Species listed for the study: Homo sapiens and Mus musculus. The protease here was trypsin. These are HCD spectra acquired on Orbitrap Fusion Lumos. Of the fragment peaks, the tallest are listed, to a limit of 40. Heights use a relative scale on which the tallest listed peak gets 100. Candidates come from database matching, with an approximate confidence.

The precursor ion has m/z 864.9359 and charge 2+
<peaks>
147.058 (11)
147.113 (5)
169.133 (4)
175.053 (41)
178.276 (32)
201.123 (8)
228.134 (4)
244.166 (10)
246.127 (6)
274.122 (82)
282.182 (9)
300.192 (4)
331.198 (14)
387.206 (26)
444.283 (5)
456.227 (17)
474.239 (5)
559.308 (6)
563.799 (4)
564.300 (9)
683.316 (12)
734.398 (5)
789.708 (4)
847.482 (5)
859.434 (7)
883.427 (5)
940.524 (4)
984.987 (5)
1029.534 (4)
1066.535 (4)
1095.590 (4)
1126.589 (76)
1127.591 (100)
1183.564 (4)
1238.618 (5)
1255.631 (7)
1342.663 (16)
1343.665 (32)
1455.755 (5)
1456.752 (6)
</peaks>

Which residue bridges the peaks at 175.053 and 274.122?
They sit 99.069 apart, and that matches valine (V) (residue mass 99.068).

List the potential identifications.
[Carbamyl]-MVISEPGLNWDISPK
Conf.: very likely
Lower-ranked matches: none found

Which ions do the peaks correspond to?
147.06 [a(1)], 147.11 [y(1)], 175.05 [b(1)], 201.12 [IS internal], 228.13 [LN internal], 244.17 [y(2)], 246.13 [a(2)], 274.12 [b(2)], 282.18 [VIS-H2O internal], 300.19 [VIS internal], 331.20 [y(3)], 387.21 [b(3)], 444.28 [y(4)], 456.23 [b(4)-H2O], 474.24 [b(4)], 559.31 [y(5)], 563.80 [y(10)++], 683.32 [PGLNWD internal], 859.43 [y(7)], 1029.53 [y(9)], 1126.59 [y(10)], 1127.59 [y(10) isotope], 1255.63 [y(11)], 1342.66 [y(12)], 1455.76 [y(13)], 1456.75 [y(13) isotope]

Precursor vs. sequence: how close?
The error is +1.2 ppm relative to the theoretical m/z of 864.9349.